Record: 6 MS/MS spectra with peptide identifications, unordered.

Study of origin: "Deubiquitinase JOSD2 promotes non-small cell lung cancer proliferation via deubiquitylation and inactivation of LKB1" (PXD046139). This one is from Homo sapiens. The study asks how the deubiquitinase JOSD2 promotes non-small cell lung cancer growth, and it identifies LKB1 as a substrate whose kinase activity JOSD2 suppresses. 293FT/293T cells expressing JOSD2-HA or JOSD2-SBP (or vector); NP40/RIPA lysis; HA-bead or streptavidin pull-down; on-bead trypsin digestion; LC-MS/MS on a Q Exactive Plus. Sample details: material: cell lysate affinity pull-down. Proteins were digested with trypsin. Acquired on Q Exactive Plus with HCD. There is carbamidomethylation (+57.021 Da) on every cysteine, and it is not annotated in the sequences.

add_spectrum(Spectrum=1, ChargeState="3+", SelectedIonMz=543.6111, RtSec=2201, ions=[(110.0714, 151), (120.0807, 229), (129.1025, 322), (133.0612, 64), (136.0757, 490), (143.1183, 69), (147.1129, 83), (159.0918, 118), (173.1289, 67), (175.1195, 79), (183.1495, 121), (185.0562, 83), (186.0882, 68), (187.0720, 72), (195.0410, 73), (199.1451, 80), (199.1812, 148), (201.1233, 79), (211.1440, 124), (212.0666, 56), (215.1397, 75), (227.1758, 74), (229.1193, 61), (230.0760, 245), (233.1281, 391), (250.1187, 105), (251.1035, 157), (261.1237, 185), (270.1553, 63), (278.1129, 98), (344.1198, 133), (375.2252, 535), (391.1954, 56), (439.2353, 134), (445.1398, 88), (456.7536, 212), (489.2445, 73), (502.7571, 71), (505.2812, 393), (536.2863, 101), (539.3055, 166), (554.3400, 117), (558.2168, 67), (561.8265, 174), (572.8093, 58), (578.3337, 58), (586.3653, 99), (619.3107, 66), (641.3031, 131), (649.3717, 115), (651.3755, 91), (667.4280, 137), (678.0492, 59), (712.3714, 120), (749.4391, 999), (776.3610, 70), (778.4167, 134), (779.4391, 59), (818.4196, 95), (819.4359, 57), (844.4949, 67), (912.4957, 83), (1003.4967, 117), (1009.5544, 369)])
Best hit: DNNYLPYPIHQVR - 99%
Modified residues: none
Formula: C74H109N21O21
Monoisotopic mass: 1627.8107 Da
Error: +0.5 ppm
Protein: Dual specificity protein kinase CLK2 (CLK2, P49760)
Identified fragments:
immonium H: 110.0714
immonium Y: 136.0757
y1+: 175.1195
internal-LP-CO: 183.1495
internal-LP: 211.1440
b2-H2O+: 212.0666
b2+: 230.0760
internal-PY-CO: 233.1281
internal-NY-CO: 250.1187
internal-PY: 261.1237
y4++: 270.1553
internal-NY: 278.1129
b3+: 344.1198
y6++: 375.2252
internal-NYL: 391.1954
y7++: 456.7536
y8++: 505.2812
y4+: 539.3055
y9++: 561.8265
y6+: 749.4391
y7+: 912.4957
y8+: 1009.5544

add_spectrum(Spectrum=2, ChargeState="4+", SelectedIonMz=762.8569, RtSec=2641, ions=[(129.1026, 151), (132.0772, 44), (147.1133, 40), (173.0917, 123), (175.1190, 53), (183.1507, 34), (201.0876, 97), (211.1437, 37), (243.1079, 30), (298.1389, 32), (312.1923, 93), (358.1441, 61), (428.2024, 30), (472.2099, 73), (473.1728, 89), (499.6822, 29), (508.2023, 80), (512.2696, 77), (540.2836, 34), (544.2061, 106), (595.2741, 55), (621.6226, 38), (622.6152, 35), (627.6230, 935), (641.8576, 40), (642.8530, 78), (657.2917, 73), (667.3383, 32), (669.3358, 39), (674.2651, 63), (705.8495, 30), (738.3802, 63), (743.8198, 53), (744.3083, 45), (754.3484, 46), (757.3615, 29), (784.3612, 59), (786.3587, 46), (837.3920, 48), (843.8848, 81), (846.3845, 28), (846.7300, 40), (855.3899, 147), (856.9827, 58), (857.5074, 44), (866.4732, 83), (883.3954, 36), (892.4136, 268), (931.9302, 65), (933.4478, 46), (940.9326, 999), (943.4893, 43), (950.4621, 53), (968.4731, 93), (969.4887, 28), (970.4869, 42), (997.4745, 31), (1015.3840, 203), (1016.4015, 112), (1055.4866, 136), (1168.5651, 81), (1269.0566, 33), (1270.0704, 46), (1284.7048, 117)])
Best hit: AEPLTPMEDALPPSLSGQAKPEDSDCHR - 90%
Modified residues: only the fixed ones
Formula: C127H202N36O47S2
Monoisotopic mass: 3047.3965 Da
Error: +0.7 ppm
Protein: HMG box transcription factor BBX (BBX, Q8WY36)
Identified fragments:
a2+: 173.0917
y1+: 175.1190
internal-PL-CO: 183.1507
b2+: 201.0876
internal-PL: 211.1437
b3+: 298.1389
internal-PLT: 312.1923
internal-PME: 358.1441
y3+: 472.2099
internal-PMED: 473.1728
y8-NH3++: 499.6822
y8++: 508.2023
b5+: 512.2696
internal-PLTPM: 540.2836
internal-PMEDA: 544.2061
y16+++: 595.2741
y17+++: 627.6230
internal-PMEDAL: 657.2917
y5+: 674.2651
y13++: 743.8198
y15++: 843.8848
y23+++: 846.3845
y16-H2O++: 883.3954
y16++: 892.4136
y17-H2O++: 931.9302
y17++: 940.9326
y18++: 997.4745
y8+: 1015.3840
b10+: 1055.4866
b11+: 1168.5651
y23++: 1269.0566

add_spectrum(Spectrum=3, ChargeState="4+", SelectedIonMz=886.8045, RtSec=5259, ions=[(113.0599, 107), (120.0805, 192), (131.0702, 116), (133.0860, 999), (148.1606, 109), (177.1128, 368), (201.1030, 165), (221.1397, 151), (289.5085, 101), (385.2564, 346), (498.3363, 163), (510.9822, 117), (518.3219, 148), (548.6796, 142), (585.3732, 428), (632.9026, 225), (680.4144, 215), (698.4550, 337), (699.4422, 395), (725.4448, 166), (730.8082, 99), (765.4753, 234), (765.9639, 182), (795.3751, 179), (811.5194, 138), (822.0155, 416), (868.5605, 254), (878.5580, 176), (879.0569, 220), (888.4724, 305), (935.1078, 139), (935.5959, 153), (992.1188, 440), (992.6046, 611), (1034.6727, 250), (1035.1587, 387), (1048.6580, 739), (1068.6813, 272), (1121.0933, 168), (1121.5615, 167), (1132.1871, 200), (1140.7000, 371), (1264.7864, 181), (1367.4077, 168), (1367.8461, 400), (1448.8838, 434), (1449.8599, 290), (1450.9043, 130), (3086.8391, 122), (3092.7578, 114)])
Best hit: RRPLSQLALPQVLGLILNLPSPVSLGLLSLPLR - 90%
Modified residues: none
Formula: C164H287N45O41
Monoisotopic mass: 3543.1756 Da
Error: +3.7 ppm
Protein: Josephin-2 (JOSD2, Q8TAC2)
Identified fragments:
y3+: 385.2564
y4+: 498.3363
b9++: 518.3219
y5+: 585.3732
y12++: 632.9026
b12++: 680.4144
y6+: 698.4550
b19+++: 699.4422
b14++: 765.4753
b15++: 822.0155
y8+: 868.5605
b16++: 878.5580
b16++ isotope: 879.0569
b17++: 935.1078
b18++: 992.1188
b19++: 1048.6580
y10+: 1068.6813
b21-NH3++: 1132.1871
b21++: 1140.7000
y12+: 1264.7864
y14+: 1448.8838

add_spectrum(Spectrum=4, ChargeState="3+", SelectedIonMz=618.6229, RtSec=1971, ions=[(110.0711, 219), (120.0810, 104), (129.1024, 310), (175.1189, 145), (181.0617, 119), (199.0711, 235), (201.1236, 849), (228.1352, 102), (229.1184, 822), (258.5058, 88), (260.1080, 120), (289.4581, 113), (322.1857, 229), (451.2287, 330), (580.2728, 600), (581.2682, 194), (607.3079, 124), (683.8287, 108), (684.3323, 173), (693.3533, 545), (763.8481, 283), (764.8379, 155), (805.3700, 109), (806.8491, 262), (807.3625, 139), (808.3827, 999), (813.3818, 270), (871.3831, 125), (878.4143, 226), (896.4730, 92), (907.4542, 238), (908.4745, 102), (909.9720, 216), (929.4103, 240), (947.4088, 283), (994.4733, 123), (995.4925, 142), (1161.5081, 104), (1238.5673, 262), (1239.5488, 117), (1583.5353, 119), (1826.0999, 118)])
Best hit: VEVCKDESVDLEEFR - 99%
Modified residues: only the fixed ones
Formula: C78H124N20O30S
Monoisotopic mass: 1852.8513 Da
Error: -2.4 ppm
Protein: Microprocessor complex subunit DGCR8 (DGCR8, Q8WYQ5)
Identified fragments:
immonium F: 120.0810
y1+: 175.1189
a2+: 201.1236
b2+: 229.1184
internal-VC: 260.1080
y2+: 322.1857
y3+: 451.2287
y4+: 580.2728
b10++: 581.2682
y11++: 683.8287
y11++ isotope: 684.3323
y5+: 693.3533
y12++: 763.8481
y6+: 808.3827
y13++: 813.3818
y7+: 907.4542
b8-H2O+: 929.4103
b8+: 947.4088
y8+: 994.4733
b10+: 1161.5081
y10+: 1238.5673

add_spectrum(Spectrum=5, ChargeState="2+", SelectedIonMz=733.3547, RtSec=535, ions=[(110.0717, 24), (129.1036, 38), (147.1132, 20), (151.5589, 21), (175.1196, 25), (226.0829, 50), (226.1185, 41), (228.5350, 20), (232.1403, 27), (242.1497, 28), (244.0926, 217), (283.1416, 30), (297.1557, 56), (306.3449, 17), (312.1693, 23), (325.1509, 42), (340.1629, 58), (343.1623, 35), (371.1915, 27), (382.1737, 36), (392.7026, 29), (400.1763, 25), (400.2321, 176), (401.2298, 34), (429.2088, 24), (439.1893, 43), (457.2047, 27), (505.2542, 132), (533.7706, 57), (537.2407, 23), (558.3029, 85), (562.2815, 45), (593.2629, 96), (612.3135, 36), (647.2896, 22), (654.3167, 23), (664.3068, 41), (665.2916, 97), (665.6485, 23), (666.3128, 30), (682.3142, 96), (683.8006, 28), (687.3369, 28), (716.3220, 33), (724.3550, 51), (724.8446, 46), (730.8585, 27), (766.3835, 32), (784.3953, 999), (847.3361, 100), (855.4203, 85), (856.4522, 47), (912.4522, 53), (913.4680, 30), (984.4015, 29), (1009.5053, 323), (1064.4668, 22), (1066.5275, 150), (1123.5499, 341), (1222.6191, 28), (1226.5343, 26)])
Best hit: ENVGGPGAPEGTPAGR - 99%
Modified residues: none
Formula: C60H96N20O23
Monoisotopic mass: 1464.6957 Da
Error: -0.6 ppm
Protein: BRD4-interacting chromatin-remodeling complex-associated protein (BICRA, Q9NZM4)
Identified fragments:
y1+: 175.1196
b2-H2O+: 226.0829
internal-PGA: 226.1185
y2+: 232.1403
b2+: 244.0926
internal-GPGA: 283.1416
b3-H2O+: 325.1509
b3+: 343.1623
b4-H2O+: 382.1737
y8++: 392.7026
b4+: 400.1763
y4+: 400.2321
a5+: 429.2088
b5-H2O+: 439.1893
b5+: 457.2047
y11++: 505.2542
y12++: 533.7706
y6+: 558.3029
y13++: 562.2815
b7-H2O+: 593.2629
a8+: 654.3167
b8-H2O+: 664.3068
b8-NH3+: 665.2916
b8+: 682.3142
y7+: 687.3369
precursor-H2O++: 724.3550
precursor-NH3++: 724.8446
y8-H2O+: 766.3835
y8+: 784.3953
y9+: 855.4203
y10+: 912.4522
y11+: 1009.5053
y12+: 1066.5275
y13+: 1123.5499
y14+: 1222.6191

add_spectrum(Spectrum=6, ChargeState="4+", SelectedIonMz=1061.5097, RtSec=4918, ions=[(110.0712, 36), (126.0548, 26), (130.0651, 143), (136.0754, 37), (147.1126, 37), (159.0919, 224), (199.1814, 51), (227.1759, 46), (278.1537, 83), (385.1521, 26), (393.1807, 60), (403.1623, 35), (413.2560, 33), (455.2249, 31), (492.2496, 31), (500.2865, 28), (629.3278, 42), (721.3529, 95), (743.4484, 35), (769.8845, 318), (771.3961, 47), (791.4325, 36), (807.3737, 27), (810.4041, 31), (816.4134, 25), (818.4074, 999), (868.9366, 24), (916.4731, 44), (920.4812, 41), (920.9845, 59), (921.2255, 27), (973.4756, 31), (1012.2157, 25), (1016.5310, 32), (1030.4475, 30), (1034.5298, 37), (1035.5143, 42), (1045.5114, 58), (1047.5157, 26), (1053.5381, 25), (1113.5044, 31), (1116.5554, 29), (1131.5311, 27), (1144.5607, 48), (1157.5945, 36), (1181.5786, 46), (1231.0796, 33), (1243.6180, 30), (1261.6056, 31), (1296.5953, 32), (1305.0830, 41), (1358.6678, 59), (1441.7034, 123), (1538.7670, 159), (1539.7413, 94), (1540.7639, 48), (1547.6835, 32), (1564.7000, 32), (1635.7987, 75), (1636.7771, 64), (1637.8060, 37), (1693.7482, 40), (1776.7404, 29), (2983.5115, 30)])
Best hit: LLWSEWTGASLAYYCHPPTSWTPPPYFNESIVVDMK - 99%
Modified residues: only the fixed ones
Formula: C200H280N44O55S2
Monoisotopic mass: 4241.9907 Da
Error: +4.5 ppm
Protein: Guanine nucleotide-binding protein-like 3 (GNL3, Q9BVP2)
Identified fragments:
immonium H: 110.0712
immonium Y: 136.0754
y1+: 147.1126
immonium W: 159.0919
a2+: 199.1814
b2+: 227.1759
y2+: 278.1537
internal-WSE-H2O: 385.1521
y3+: 393.1807
internal-WSE: 403.1623
b3+: 413.2560
y4+: 492.2496
b4+: 500.2865
b5+: 629.3278
y12++: 721.3529
y13++: 769.8845
y7+: 791.4325
y14++: 818.4074
y15++: 868.9366
b7+: 916.4731
y8+: 920.4812
b8+: 973.4756
y9+: 1034.5298
y18-NH3++: 1047.5157
b10+: 1131.5311
y20-NH3++: 1144.5607
y10+: 1181.5786
y12+: 1441.7034
y13+: 1538.7670
y14+: 1635.7987